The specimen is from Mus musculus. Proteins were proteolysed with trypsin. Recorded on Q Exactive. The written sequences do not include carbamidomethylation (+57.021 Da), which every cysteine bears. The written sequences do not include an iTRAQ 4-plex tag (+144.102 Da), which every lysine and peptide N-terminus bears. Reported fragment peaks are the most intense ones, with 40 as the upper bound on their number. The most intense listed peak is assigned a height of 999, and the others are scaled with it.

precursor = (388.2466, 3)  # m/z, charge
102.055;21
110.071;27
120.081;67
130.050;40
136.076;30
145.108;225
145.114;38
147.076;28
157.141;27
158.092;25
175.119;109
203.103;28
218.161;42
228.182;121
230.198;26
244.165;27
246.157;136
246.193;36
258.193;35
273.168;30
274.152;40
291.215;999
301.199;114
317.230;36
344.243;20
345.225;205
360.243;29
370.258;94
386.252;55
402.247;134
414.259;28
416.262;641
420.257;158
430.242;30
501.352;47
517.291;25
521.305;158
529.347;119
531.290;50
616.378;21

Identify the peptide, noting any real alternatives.
#1 TVALLTEK	almost certain

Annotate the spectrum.
102.055	imm. E
145.108	tag ion
218.161	a1
246.157	b1
291.215	y1
317.230	a2
345.225	b2
402.247	y2-H2O
416.262	b3
420.257	y2
501.352	a4
521.305	y3
529.347	b4
616.378	y4-H2O

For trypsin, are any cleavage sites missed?
No, none.

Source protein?
Mitochondrial inner membrane m-AAA protease component AFG3L2 (Afg3l2, Q8JZQ2), residues 711 to 718.

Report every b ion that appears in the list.
b1, b2, b3 and b4.

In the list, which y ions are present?
y1, y2 and y3.